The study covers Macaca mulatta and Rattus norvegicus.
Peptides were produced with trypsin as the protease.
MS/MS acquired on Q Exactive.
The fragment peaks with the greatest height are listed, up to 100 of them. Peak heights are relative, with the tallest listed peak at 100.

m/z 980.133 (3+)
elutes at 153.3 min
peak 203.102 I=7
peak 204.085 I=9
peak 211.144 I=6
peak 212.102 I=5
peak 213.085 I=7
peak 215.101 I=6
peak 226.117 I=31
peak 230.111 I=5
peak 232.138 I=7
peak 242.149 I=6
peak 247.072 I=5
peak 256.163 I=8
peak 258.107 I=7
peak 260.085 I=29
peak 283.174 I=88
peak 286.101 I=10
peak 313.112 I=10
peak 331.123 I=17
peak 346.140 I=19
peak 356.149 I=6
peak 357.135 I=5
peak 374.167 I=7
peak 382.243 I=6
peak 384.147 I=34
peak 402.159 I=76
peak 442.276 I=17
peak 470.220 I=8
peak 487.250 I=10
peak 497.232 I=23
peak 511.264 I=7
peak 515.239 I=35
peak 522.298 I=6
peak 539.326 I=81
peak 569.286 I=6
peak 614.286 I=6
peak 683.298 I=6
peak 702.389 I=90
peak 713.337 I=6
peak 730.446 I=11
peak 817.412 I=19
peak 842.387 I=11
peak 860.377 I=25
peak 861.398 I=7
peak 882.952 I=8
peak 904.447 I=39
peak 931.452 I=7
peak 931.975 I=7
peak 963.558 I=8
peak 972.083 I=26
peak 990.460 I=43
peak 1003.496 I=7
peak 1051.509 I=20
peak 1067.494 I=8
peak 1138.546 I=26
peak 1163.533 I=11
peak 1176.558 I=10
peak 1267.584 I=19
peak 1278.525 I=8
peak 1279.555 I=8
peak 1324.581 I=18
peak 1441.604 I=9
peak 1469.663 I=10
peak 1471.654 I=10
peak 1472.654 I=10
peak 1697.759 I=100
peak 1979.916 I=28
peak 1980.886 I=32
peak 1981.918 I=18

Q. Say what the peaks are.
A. [(232.138, "y2 +GR"), (442.276, "y4 +PL"), (539.326, "y5 +P"), (702.389, "y6 +Y"), (817.412, "y7 +D"), (904.447, "y8 +S"), (1051.509, "y9 +F"), (1138.546, "y10 +S"), (1267.584, "y11 +E"), (1469.663, "y13 +CV"), (1697.759, "y15 +PM"), (1979.916, "y18 +PGK"), (990.460, "y18^2"), (260.085, "b3 +SGD"), (331.123, "b4 +A"), (402.159, "b5 +A"), (515.239, "b6 +I"), (860.377, "b9 +VDM"), (522.298, "y5-NH3"), (313.112, "b4-H2O"), (384.147, "b5-H2O"), (497.232, "b6-H2O"), (374.167, "a5"), (487.250, "a6"), (211.144, "internal PL"), (215.101, "internal VD"), (247.072, "internal DM"), (256.163, "internal AAI"), (258.107, "internal DAA"), (283.174, "internal PGK"), (346.140, "internal VDM"), (382.243, "internal VPGK"), (511.264, "internal PGKPM")]

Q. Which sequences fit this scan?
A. {"SGDAAIVDMVPGKPMCVESFSDYPPLGR": "99%"}

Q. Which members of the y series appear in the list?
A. y2, y4, y5, y6, y7, y8, y9, y10, y11, y13, y15 and y18.